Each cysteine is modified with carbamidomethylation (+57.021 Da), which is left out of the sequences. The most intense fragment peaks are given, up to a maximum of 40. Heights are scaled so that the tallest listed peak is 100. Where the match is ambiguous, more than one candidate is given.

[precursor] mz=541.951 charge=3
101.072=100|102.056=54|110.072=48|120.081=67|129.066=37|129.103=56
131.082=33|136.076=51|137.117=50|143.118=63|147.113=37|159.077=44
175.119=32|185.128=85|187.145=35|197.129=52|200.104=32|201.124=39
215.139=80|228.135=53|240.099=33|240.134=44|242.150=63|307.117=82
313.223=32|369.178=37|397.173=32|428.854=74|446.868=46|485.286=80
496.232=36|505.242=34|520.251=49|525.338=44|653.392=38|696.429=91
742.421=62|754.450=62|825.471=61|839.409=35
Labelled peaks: 101.072 Q immonium; 102.056 a1; 185.128 y1; 397.173 b4-18; 525.338 y4; 653.392 y5; 754.450 y6
Suggested sequence: EDGLAQQQTQLNLR[Label:13C(6)15N(4)] (confidence 85%)
Modified residues: a heavy SILAC label on R14
Theoretical neutral mass: 1622.8252 Da
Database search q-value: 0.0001
Protein match: Fatty acid synthase (FASN, P49327)
Observed mass: 1622.831 Da
Residues whose order the peaks leave open: E1-Q8, L11-L13

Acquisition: Digestion enzyme: trypsin. The peptide ions were fragmented by HCD; the mass spectrometer was Q Exactive.